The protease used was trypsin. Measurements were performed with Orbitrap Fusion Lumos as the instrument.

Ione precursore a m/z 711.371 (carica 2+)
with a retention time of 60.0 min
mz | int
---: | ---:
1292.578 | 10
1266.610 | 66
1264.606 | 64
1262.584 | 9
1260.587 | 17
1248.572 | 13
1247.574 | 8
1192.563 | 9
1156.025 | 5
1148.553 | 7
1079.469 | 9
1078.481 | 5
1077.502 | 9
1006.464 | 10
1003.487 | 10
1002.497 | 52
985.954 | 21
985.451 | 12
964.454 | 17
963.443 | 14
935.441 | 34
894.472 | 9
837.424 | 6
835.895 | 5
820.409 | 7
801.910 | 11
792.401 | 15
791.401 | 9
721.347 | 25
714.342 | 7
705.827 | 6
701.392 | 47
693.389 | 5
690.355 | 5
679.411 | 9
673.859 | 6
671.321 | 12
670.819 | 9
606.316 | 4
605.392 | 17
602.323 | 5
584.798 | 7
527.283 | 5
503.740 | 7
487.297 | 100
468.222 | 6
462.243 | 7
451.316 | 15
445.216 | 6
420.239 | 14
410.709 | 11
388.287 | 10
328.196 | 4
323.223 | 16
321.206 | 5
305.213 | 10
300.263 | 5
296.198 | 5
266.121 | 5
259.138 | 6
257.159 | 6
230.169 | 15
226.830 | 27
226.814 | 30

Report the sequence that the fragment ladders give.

Precursor m/z 711.371, charge 2+, neutral mass 1420.727 Da.

y ions in order from the C-terminus, measured from water plus a proton (19.018):
y 487.297: +468.279 = unidentified residues
y 602.323: +115.026 = possibly D
y 701.392: +99.069 = V
y 1002.497: +301.105 = possibly D + W
Last y ion to MH+: 419.24 = D with the terminal +304.21

The b series goes from the N-terminus, and its starting value is a proton (1.007):
b1 420.239: +419.232 = D with the terminal +304.21
b2 606.316: +186.077 = W
b3 721.347: +115.031 = D
b4 820.409: +99.062 = V
b5 935.441: +115.032 = possibly D
b6 1006.464: +71.023 = A
b7 1077.502: +71.038 = A
b8 1148.553: +71.051 = A
Subtract the last b ion from the whole peptide (MH+, less water): 255.17 = possibly R + V

These singly charged ions give only part of the sequence: [+304.2071]-DWDV<115.032>AAA<255.17>.

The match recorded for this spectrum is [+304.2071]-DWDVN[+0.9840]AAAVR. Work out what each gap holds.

N[+0.9840] weighs 115.027, for the gap of 115.032.
VR weighs 255.170, for the gap of 255.17.
Peptide mass: 1420.727 Da (calculated).

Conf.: 0.99
Matched peaks: 257.159 [y2-NH3], 305.213 [intact tag], 328.196 [y3-NH3], 420.239 [b1], 487.297 [y5], 602.323 [y6], 606.316 [b2], 701.392 [y7], 721.347 [b3], 820.409 [b4], 935.441 [b5], 1002.497 [y9], 1006.464 [b6], 1077.502 [b7], 1148.553 [b8]